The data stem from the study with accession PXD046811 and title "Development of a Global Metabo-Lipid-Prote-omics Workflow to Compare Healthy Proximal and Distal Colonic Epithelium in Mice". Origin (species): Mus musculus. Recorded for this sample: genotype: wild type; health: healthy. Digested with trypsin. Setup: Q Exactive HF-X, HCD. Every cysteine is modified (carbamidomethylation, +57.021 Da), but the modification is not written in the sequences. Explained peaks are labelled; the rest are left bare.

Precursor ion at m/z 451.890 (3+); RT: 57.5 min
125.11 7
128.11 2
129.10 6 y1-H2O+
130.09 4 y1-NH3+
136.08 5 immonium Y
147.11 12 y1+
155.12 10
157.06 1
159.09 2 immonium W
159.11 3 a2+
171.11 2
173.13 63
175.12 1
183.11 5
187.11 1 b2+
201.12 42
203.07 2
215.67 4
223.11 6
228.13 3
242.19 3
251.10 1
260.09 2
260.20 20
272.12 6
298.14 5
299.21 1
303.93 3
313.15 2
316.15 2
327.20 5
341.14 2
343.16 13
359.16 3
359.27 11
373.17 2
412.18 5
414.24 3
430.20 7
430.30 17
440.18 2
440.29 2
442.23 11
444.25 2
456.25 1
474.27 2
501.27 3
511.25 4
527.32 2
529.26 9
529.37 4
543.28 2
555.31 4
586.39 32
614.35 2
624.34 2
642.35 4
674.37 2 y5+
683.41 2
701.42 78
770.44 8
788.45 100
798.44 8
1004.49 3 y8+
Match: VSYGSWYQHVK
Est. probability: 90%
Not ruled out: none in contention
Monoisotopic mass: 1352.6513 Da | Matched intensity: 7% | Measured neutral mass: 1352.648 Da
Probably mixed in: LSDGVAVLK (2+), giving b2+ 201.12, y2+ 260.20, b3+ 316.15, y3+ 359.27, b4+ 373.17, y4+ 430.30, y5+ 529.37, b6+ 543.28, y6+ 586.39, b7+ 642.35, y7+ 701.42, y8+ 788.45